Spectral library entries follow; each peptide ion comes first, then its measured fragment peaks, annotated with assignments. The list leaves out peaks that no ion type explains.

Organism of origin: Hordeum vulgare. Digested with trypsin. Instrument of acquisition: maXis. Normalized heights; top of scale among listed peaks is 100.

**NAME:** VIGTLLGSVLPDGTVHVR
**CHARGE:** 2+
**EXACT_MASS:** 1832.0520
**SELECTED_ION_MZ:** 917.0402
M/Z & height [%] & annotation \\
353.222 & 8 & b4-H2O \\
371.232 & 17 & b4 \\
385.247 & 16 & IGTL internal \\
411.248 & 19 & y3 \\
456.321 & 11 & a5 \\
466.308 & 28 & b5-H2O \\
484.316 & 46 & b5 \\
569.405 & 5 & a6 \\
579.391 & 17 & b6-H2O \\
597.399 & 37 & b6 \\
636.416 & 11 & b7-H2O \\
654.429 & 15 & b7 \\
668.387 & 45 & y6 \\
723.441 & 20 & b8-H2O \\
741.451 & 9 & b8 \\
822.513 & 28 & b9-H2O \\
840.525 & 22 & b9 \\
880.470 & 100 & y8 \\
935.600 & 8 & b10-H2O \\
953.612 & 30 & b10 \\
993.552 & 43 & y9 \\
1179.654 & 9 & y11 \\
1236.675 & 16 & y12 \\
//
Conf.: 99%

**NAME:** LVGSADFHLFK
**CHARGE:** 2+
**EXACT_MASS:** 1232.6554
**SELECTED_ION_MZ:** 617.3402
M/Z & height [%] & annotation \\
270.184 & 12 & b3 \\
294.184 & 25 & y2 \\
357.213 & 13 & b4 \\
398.221 & 21 & FHL internal \\
407.268 & 21 & y3 \\
544.326 & 29 & y4 \\
691.396 & 31 & y5 \\
806.423 & 23 & y6 \\
877.459 & 22 & y7 \\
964.502 & 12 & y8 \\
1003.511 & 10 & y9-H2O \\
1021.518 & 100 & y9 \\
//
Conf.: 99%

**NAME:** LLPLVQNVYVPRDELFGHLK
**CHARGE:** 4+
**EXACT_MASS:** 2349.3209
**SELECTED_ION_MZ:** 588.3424
M/Z & height [%] & annotation \\
260.199 & 12 & y2 \\
310.216 & 48 & PLV internal \\
324.231 & 15 & b3 \\
342.179 & 14 & VQN internal \\
397.257 & 7 & y3 \\
437.317 & 11 & b4 \\
438.273 & 49 & PLVQ internal \\
441.247 & 10 & VQNV internal \\
454.279 & 38 & y4 \\
498.232 & 14 & PRDE internal \\
536.384 & 16 & b5 \\
552.315 & 100 & PLVQN internal \\
601.347 & 26 & y5 \\
606.332 & 23 & y10²⁺ \\
651.384 & 43 & PLVQNV internal \\
655.864 & 9 & y11²⁺ \\
737.398 & 21 & y12²⁺ \\
761.460 & 7 & b7-NH3 \\
778.484 & 9 & b7 \\
//
Conf.: 99%